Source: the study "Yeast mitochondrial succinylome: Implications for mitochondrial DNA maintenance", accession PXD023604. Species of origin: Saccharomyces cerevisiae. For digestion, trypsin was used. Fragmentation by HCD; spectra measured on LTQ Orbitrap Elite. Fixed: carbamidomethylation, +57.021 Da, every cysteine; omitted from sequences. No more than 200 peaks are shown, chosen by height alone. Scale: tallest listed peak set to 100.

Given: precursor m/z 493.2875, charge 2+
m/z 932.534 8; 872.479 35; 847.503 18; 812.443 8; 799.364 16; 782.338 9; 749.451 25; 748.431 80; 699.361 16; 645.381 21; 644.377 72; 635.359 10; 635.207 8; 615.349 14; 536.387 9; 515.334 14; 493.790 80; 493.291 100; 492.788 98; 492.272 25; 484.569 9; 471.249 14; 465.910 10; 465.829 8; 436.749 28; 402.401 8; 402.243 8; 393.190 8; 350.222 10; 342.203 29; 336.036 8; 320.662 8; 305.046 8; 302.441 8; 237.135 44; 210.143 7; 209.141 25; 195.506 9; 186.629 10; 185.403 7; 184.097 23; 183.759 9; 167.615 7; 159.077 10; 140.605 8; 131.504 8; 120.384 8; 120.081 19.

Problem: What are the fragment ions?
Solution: 342.20 is b2, 402.24 is y3, 436.75 is y6++, 471.25 is b3, 493.29 is parent++, 493.79 is parent++ iso1, 515.33 is y4, 644.38 is y5, 645.38 is y5 iso1, 872.48 is y6

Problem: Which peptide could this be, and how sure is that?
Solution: {"IK[+100.0160]ELINR": "95%"}

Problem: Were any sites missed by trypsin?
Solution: No missed cleavages.

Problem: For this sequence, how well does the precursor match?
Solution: Calc. m/z 493.2875, error +0.1 ppm.

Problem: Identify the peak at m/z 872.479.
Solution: m/z 872.479 is identified as y6, representing the last 6 residues (KELINR), charge 1+.